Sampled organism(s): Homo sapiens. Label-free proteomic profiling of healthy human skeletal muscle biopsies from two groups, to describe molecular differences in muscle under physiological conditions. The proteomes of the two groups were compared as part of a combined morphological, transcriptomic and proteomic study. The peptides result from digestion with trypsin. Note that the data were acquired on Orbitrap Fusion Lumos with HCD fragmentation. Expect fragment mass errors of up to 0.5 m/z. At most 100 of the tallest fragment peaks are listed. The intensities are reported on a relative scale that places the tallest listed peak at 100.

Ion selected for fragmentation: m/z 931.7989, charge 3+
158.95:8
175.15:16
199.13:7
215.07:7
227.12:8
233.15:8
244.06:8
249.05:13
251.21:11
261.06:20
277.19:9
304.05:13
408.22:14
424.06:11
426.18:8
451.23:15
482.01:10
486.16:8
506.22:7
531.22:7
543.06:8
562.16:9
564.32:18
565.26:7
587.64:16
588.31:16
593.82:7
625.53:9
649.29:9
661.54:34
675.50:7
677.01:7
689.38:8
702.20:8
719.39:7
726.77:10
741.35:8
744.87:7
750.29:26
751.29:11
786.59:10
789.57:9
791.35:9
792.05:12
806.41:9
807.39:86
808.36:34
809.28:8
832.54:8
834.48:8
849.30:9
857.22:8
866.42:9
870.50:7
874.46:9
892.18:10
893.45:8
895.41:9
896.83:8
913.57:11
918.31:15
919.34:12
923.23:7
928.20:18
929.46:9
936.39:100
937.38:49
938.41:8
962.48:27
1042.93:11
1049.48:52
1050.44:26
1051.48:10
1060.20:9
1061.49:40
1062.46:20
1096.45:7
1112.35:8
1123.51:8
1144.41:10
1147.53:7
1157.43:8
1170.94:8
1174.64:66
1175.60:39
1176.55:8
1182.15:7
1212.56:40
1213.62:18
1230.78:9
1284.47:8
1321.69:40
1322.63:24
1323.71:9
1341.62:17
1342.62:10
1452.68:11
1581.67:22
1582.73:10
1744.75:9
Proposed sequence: AAIETPHEIVLFMEYIEGGELFER (near certain)
Mods: none
Molecular formula: C128H193N29O39S
Calculated monoisotopic mass: 2792.3731 Da
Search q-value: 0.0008
Precursor neutral mass: 2792.375 Da
Termini: one end was not made by the enzyme
Order not shown by the fragments: A1-T5, P6-E8, G19-E20
Matched peaks:
y1 175.15
y2 304.05
y3 451.23
b9 2+ 482.01
b5 486.16
b10 2+ 531.22
y4 564.32
b11 2+ 588.31
b12 2+ 661.54
b13 2+ 726.77
y6 750.29
y6 iso1 751.29
b14 2+ 791.35
y7 807.39
y7 iso1 808.36
b8 849.30
y8-H2O 918.31
b16 2+ 929.46
y8 936.39
y8 iso1 937.38
b9 962.48
y9 1049.48
y9 iso1 1050.44
b10 1061.49
b10 iso1 1062.46
b11 1174.64
b11 iso1 1175.60
y10 1212.56
y10 iso1 1213.62
b12 1321.69
b12 iso1 1322.63
y11 1341.62
y11 iso1 1342.62
b13 1452.68
b14 1581.67
b14 iso1 1582.73
b15 1744.75